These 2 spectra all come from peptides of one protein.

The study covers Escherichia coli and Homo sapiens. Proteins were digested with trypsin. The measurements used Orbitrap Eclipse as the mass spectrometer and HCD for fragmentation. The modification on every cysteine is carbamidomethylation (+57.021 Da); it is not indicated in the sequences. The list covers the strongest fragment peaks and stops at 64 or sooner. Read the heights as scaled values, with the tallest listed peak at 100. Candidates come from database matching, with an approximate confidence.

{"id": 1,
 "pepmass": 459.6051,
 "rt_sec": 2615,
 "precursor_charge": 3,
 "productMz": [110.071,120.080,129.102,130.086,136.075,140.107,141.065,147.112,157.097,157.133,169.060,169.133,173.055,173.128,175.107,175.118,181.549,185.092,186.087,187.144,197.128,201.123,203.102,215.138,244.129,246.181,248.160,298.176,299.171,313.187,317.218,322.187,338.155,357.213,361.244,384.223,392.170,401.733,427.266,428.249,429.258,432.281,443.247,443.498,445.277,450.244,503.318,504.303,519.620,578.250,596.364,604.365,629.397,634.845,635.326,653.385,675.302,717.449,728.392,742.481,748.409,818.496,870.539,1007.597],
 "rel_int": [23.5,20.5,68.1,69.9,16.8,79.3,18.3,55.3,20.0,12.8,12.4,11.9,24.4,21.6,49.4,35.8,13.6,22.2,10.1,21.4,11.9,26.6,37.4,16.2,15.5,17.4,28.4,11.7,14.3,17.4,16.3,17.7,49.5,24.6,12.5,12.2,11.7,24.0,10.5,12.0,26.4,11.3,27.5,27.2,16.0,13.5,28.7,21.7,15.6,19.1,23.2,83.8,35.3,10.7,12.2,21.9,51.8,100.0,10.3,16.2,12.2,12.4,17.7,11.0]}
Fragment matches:
y1 +K	147.112
y2 +V	246.181
y3 +A	317.218
y4 +Q	445.277
y5 +K[Propionyl]	629.397
y6 +I	742.481
y7 +Q	870.539
y8 +H	1007.597
y8^2	504.303
y9^2 +K[Propionyl]	596.364
y10^2 +N	653.385
b2 +AN	186.087
b5 +K[Propionyl]HQ	635.326
b6 +I	748.409
y1-H2O	129.102
y1-NH3	130.086
y4-H2O	427.266
y4-NH3	428.249
b2-NH3	169.060
QAV internal	299.171
K[Propionyl]QA internal	384.223
K[Propionyl]HQ internal	450.244
immonium H	110.071
Possible peptides:
* ANK[Propionyl]HQIK[Propionyl]QAVK - 90%

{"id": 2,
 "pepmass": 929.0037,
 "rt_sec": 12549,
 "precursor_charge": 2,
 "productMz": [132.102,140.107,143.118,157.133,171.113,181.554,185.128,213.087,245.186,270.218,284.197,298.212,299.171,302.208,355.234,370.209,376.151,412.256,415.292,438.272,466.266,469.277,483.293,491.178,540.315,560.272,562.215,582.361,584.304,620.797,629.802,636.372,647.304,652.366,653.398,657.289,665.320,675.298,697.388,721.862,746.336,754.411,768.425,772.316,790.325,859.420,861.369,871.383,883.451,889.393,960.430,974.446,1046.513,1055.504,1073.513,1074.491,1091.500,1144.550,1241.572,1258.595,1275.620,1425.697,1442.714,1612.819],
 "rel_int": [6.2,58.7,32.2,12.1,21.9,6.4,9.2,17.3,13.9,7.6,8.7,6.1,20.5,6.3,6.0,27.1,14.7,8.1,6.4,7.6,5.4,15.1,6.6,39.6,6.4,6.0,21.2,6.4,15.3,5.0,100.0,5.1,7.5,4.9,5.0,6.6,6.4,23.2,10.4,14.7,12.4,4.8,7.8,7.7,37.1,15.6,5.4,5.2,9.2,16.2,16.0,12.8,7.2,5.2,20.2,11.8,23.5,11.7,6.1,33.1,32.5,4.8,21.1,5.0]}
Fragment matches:
y1 +I	132.102
y2 +I	245.186
y3 +G	302.208
y4 +I	415.292
b2 +LA	185.128
b5 +PDY	560.272
b6 +D	675.298
b7 +A	746.336
b8 +L	859.420
b9 +D	974.446
b10 +V	1073.513
b11 +A	1144.550
b12 +N	1258.595
b13 +K[Propionyl]	1442.714
b13^2	721.862
b15 +IG	1612.819
y3-H2O	284.197
b6-H2O	657.289
b10-H2O	1055.504
b12-NH3	1241.572
b13-NH3	1425.697
a2	157.133
a6	647.304
K[Propionyl]IG internal	355.234
ANK[Propionyl] internal	370.209
PDY internal	376.151
NK[Propionyl]I internal	412.256
VANK[Propionyl] internal	469.277
ANK[Propionyl]I internal	483.293
PDYD internal	491.178
PDYDA internal	562.215
Possible peptides:
* LAPDYDALDVANK[Propionyl]IGII - 90%

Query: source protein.
Large ribosomal subunit protein uL23 (RPL23A, P62750, Homo sapiens).

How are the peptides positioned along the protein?
ANKHQIKQAVK (104-114), LAPDYDALDVANKIGII (140-156).

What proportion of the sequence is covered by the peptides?
18% coverage, from 28 of 156 residues.